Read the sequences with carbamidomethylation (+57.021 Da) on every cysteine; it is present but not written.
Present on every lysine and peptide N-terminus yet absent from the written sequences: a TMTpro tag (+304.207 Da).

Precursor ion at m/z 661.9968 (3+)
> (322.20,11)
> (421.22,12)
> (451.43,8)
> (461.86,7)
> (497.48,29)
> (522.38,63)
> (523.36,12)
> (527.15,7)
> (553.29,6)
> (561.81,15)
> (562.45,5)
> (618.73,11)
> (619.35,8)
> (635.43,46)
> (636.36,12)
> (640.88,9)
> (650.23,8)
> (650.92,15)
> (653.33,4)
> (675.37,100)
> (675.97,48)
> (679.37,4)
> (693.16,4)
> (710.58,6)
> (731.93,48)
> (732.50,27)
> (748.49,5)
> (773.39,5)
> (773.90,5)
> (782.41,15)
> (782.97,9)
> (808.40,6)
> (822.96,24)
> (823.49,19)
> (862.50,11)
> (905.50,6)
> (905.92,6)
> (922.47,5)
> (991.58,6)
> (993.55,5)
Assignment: AGDMENAENILTVM[+15.9949]R
Confidence in the match: firm, 99%
Formula: C75[13C]7H139N21[15N]2O29S2 | Theoretical neutral mass: 1982.9726 Da | Matched intensity: 69% | Organism: Homo sapiens | Observed mass: 1982.969 Da
Interpreted peaks:
> (322.20,11) [y2]
> (421.22,12) [y3]
> (451.43,8) [?]
> (461.86,7) [?]
> (497.48,29) [b7(2+)]
> (522.38,63) [y4]
> (523.36,12) [y4+i]
> (527.15,7) [?]
> (553.29,6) [?]
> (561.81,15) [b8(2+)]
> (562.45,5) [?]
> (618.73,11) [b9(2+)]
> (619.35,8) [?]
> (635.43,46) [y5]
> (636.36,12) [y5+i]
> (640.88,9) [?]
> (650.23,8) [?]
> (650.92,15) [?]
> (653.33,4) [y11(2+)]
> (675.37,100) [b10(2+)]
> (675.97,48) [?]
> (679.37,4) [b4]
> (693.16,4) [?]
> (710.58,6) [?]
> (731.93,48) [b11(2+)]
> (732.50,27) [?]
> (748.49,5) [y6]
> (773.39,5) [b12-H2O(2+)]
> (773.90,5) [?]
> (782.41,15) [b12(2+)]
> (782.97,9) [?]
> (808.40,6) [b5]
> (822.96,24) [b13-H2O(2+)]
> (823.49,19) [?]
> (862.50,11) [y7]
> (905.50,6) [?]
> (905.92,6) [?]
> (922.47,5) [b6]
> (991.58,6) [y8]
> (993.55,5) [b7]

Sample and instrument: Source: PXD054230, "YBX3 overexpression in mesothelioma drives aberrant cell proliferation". The analysed material came from Homo sapiens. OOPS (AGPC phase partition) interfaces and inputs solubilised in RapiGest, reduced, alkylated, trypsin digested, TMTpro labelled, high-pH reverse-phase fractionated; nano-LC C18 on Orbitrap Eclipse, DDA with TMT MS2/MS3. The digestion used trypsin. Fragmentation used: CID. Low-resolution MS/MS; allow 0.5 m/z on fragment masses.